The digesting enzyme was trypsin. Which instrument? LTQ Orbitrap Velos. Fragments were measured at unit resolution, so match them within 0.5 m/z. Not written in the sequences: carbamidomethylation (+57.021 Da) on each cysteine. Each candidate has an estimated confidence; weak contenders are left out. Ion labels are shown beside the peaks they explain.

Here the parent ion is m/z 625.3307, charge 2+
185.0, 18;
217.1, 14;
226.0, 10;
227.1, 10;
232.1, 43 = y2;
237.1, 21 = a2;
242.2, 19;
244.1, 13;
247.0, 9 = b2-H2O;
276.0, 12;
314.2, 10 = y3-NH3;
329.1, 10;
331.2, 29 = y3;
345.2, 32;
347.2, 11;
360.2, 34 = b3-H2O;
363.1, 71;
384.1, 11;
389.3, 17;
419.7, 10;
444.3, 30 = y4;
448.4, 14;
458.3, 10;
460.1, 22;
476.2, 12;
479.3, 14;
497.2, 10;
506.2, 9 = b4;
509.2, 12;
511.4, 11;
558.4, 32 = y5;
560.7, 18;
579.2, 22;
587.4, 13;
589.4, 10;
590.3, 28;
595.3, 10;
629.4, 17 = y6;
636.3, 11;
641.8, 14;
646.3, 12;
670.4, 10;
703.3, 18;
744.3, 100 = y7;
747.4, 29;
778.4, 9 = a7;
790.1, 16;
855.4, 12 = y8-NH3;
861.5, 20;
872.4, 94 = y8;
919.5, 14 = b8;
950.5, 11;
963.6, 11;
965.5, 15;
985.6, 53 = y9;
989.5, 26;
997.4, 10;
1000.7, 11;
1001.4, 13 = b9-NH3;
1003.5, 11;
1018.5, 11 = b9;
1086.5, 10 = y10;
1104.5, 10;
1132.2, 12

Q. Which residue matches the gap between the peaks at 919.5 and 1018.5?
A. Spacing 99.0 -> valine (V), residue mass 99.1.

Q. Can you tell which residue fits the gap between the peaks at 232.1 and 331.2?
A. That is a gap of 99.1, so it matches valine (V) (residue mass 99.1).

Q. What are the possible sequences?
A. YTIQDANIVGR [very high]